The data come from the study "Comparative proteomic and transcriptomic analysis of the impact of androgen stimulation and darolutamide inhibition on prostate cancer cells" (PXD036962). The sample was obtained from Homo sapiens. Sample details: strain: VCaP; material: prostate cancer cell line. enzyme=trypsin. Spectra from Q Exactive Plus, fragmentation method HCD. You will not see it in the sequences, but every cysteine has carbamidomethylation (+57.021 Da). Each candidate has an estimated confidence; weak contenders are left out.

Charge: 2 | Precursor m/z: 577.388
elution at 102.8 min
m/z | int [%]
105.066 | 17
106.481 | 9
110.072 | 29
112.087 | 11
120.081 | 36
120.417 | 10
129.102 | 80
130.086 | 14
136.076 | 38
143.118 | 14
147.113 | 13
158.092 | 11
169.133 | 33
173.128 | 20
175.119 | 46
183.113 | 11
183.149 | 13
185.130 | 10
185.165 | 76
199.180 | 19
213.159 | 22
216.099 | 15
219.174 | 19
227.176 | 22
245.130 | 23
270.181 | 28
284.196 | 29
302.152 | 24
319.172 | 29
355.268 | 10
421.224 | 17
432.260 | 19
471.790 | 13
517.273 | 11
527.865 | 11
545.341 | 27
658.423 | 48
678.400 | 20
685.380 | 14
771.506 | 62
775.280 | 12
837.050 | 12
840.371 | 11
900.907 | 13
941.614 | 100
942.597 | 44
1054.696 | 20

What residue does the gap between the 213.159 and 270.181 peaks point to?
A residue mass of 57.021, that of glycine (G), matches the observed gap of 57.022.

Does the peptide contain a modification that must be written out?
No reportable modification.

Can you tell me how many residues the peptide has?
11 residues in total.

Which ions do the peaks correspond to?
112.087 (imm(R-NH3)), 158.092 (y1-NH3), 175.119 (y1), 185.165 (a2), 199.180 (internal LL-CO), 213.159 (b2), 227.176 (internal LL), 270.181 (b3), 284.196 (internal LGL), 319.172 (y3), 432.260 (y4), 545.341 (y5), 658.423 (y6), 771.506 (y7), 941.614 (y9), 1054.696 (y10)

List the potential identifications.
1. VLGLLLLLGSR [very strong, 99%]

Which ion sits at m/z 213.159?
Ion: b2. m/z: 213.159. Corresponds to the first 2 residues (VL), charge 1+.